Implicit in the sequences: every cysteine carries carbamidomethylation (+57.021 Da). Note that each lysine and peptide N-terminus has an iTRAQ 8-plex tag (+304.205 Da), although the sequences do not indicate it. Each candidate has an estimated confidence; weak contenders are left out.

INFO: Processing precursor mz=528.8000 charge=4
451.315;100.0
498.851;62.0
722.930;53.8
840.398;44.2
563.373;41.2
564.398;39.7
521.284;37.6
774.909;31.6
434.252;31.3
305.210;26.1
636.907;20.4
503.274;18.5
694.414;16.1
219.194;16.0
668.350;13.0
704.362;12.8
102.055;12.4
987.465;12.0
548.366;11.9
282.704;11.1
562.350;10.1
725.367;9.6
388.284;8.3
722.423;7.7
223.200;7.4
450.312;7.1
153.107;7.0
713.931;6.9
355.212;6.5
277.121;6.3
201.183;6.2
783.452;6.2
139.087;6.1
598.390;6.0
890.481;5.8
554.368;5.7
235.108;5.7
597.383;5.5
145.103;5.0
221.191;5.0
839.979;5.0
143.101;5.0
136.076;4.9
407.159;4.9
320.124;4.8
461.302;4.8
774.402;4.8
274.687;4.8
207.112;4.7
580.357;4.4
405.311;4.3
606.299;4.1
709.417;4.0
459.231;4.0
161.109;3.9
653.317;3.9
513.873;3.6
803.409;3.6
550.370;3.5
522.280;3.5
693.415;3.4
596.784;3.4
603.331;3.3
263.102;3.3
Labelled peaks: y1 +K at 451.315 | y2 +L at 564.398 | y2 2+ at 282.704 | y3 2+ +K at 498.851 | y4 2+ +E at 563.373 | y5 2+ +F at 636.907 | y6 2+ +D at 694.414 | y7 2+ +G at 722.930 | y9 2+ +SF at 839.979 | b1 +E at 434.252 | b2 +S at 521.284 | b3 +F at 668.350 | b4 +G at 725.367 | b5 +D at 840.398 | b6 +F at 987.465 | b8 2+ +EK at 774.909 | y4-H2O 2+ at 554.368 | y7-H2O 2+ at 713.931 | b2-H2O at 503.274 | int SF-CO at 207.112 | int SF at 235.108 | int DF at 263.102 | int FGD at 320.124 | int EK at 562.350 | int FEK at 709.417 | Imm-E at 102.055 | tag ion at 305.210
Proposed peptide: ESFGDFEKLK (90%)
Modified residues: only the fixed ones; Molecular formula: C76[13C]21H154N21[15N]3O27; Mass error: -15.2 ppm; Matched intensity: 75%; Protein: Superoxide dismutase (mnsod, D7F7Y5); Residues: 117-126; Neutral mass: 2111.171 Da; Residues whose order the peaks leave open: none

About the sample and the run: Taxon: Phaeodactylum tricornutum. Sample conditions: material: cells. Proteins were cut into peptides with trypsin. Instrument | LTQ Orbitrap Velos.